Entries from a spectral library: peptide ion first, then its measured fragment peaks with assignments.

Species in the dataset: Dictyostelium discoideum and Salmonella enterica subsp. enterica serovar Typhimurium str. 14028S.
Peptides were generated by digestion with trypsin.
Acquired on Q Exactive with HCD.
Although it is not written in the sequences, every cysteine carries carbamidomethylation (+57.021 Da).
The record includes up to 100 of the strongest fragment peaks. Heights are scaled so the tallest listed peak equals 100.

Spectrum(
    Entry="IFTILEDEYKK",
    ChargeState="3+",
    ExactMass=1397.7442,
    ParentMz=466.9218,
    peakList=[(101.071,8.0),(102.055,15.6,"Imm-E"),(110.071,16.0),(111.044,3.9),(116.070,3.5),(119.049,10.2),(120.081,100.0,"Imm-F"),(127.086,2.3),(129.054,7.9),(129.065,2.7),(129.092,2.6),(129.102,53.7,"y1-H2O+"),(130.049,2.8),(130.086,17.8,"y1-NH3+"),(133.060,39.8),(136.075,20.6,"Imm-Y"),(141.101,2.7),(142.122,3.3),(143.117,17.9),(145.061,3.1),(147.065,2.8),(147.112,31.3,"y1+"),(157.097,3.3),(157.133,2.6),(160.042,3.6),(169.132,2.6),(171.112,2.4),(173.091,4.1),(173.128,3.2),(175.119,17.6),(176.106,13.9),(183.075,4.0),(183.112,2.9),(183.148,4.3),(185.092,3.0),(185.127,2.4),(185.164,3.8),(186.090,3.0),(187.108,2.6),(187.144,87.3),(197.128,8.2),(199.179,11.1),(201.087,3.5),(201.122,11.0),(202.081,7.8),(202.108,2.7),(203.066,7.6),(210.024,3.5),(211.143,9.5),(213.158,2.4),(215.138,27.8),(220.091,2.9),(221.127,13.0),(224.994,11.3),(225.123,2.3),(226.121,3.1),(227.174,3.6),(228.134,2.6),(229.115,3.1),(231.112,10.9),(233.164,41.6,"a2+"),(239.112,10.3),(240.133,2.6),(243.132,17.7),(249.122,9.3),(258.142,2.7),(259.103,4.5),(260.197,3.5),(261.159,13.8,"b2+"),(275.206,4.7,"y2+"),(281.085,3.1),(292.164,4.7),(296.158,3.9),(314.170,4.5),(342.201,4.8),(344.195,11.8,"b3-H2O+"),(352.196,4.5),(362.206,2.9,"b3+"),(372.184,3.8),(393.225,4.6),(408.139,2.4,"internal DEY"),(425.199,3.2),(429.281,2.4),(430.731,4.2),(438.269,9.6,"y3+"),(458.223,3.2),(462.734,8.3,"y7++"),(549.304,2.5,"y4-H2O+"),(567.308,9.5,"y4+"),(634.333,3.3,"y10-H2O++"),(682.335,15.9,"y5+"),(693.366,4.3),(704.436,3.8),(793.364,2.3,"y6-H2O+"),(811.383,33.8,"y6+"),(812.376,8.0),(906.459,3.3,"y7-H2O+"),(924.464,51.9,"y7+"),(1020.023,2.6),(1037.533,12.4,"y8+")]
)
Estimated probability: 99%

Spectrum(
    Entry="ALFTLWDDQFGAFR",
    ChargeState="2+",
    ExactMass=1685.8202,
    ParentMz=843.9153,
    peakList=[(104.668,5.1),(120.081,46.5,"Imm-F"),(123.412,4.8),(123.765,5.3),(134.194,4.7),(136.075,11.1),(157.133,34.5,"a2+"),(175.118,11.7,"y1+"),(185.128,29.3,"b2+"),(215.138,8.7,"internal TL"),(221.128,5.8,"internal FT-CO"),(249.123,6.7,"internal FT"),(300.117,6.3),(322.187,6.2,"y2+"),(344.194,9.5,"internal LFT-H2O"),(361.827,5.1),(362.204,5.8,"internal LFT"),(381.246,7.9),(385.869,5.0),(415.232,11.9,"b4-H2O+"),(433.243,8.7,"b4+"),(450.245,7.6,"y4+"),(528.316,12.0,"b5-H2O+"),(725.367,23.4,"y6+"),(726.094,6.2),(840.387,27.9),(955.420,55.4,"y8+"),(1141.501,100.0,"y9+"),(1205.656,7.5),(1206.631,5.7),(1230.648,8.9),(1254.561,30.3),(1355.604,23.3)]
)
Estimated probability: 99%

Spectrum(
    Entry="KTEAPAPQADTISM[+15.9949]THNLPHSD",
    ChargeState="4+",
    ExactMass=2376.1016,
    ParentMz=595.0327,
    peakList=[(101.071,6.4,"Imm-Q"),(110.071,16.0,"Imm-H"),(115.086,30.1),(120.081,3.6),(127.086,3.4),(129.102,17.7),(134.993,3.4),(136.075,4.8),(141.102,3.4,"internal AP-CO"),(143.117,3.4),(147.112,8.6),(155.117,5.4),(169.096,5.5,"internal AP"),(187.070,3.6,"internal AD"),(187.143,6.7,"internal TI-CO"),(189.086,3.8,"internal DT-CO"),(198.123,7.7,"internal PQ-CO"),(207.123,7.2,"internal PH-CO"),(210.024,9.3),(215.138,5.0,"internal TI"),(217.081,4.3,"internal DT"),(221.076,8.1,"y2+"),(226.118,42.4,"internal PQ"),(230.149,3.1,"b2+"),(231.096,3.5,"internal TE"),(235.118,15.2,"internal PH"),(243.133,4.4),(248.981,6.3),(251.102,3.8),(264.143,3.8,"b5++"),(270.107,4.2,"internal ADT-H2O"),(288.117,9.2,"internal ADT"),(297.154,7.2,"internal APQ"),(299.060,4.9),(300.154,4.9),(323.206,3.0),(348.190,3.5,"b7++"),(355.068,9.9),(356.698,4.7),(357.066,14.6),(358.134,12.1,"y3+"),(369.176,4.0,"internal EAPA"),(398.237,3.7),(412.180,6.3,"internal PQAD"),(412.220,4.1,"b8++"),(430.228,28.8,"b4+"),(437.174,10.2,"y4-H2O+"),(455.186,32.1,"y4+"),(456.244,3.5),(466.234,3.2),(470.220,3.5),(520.911,4.0),(527.278,4.0,"b5+"),(531.274,6.0),(544.253,3.9),(545.746,4.7,"y10-CH4SO++"),(562.281,4.6),(562.753,7.4),(566.927,3.6),(568.267,4.3,"y5+"),(568.738,4.2,"y10-H2O++"),(570.321,11.6,"a6+"),(572.601,5.2),(577.743,12.6,"y10++"),(580.307,12.4,"b6-H2O+"),(582.589,3.6),(587.930,6.4),(588.261,13.9),(598.317,100.0,"b6+"),(618.289,3.5),(634.288,6.8,"y11++"),(636.297,4.2),(663.307,4.9),(667.803,3.3),(675.364,6.3),(675.802,4.0,"y12-H2O++"),(682.314,6.6,"y6+"),(684.810,7.3,"y12++"),(695.368,3.4,"b7+"),(700.308,4.5),(710.328,4.0,"y13-CH4SO++"),(733.316,4.7,"y13-H2O++"),(736.834,3.1),(742.324,9.7,"y13++"),(745.844,7.8,"y14-CH4SO++"),(768.839,6.0,"y14-H2O++"),(777.843,14.1,"y14++"),(789.390,8.1),(790.391,10.0),(801.361,4.6,"y7-H2O+"),(819.375,5.5,"y7+"),(823.424,8.1,"b8+"),(833.363,5.3,"y15-NH3++"),(872.873,3.6),(920.414,5.8,"y8+"),(947.465,3.9),(1029.449,4.6),(1090.484,5.1,"y10-CH4SO+"),(1100.500,5.3),(1154.485,7.5,"y10+")]
)
Estimated probability: 99%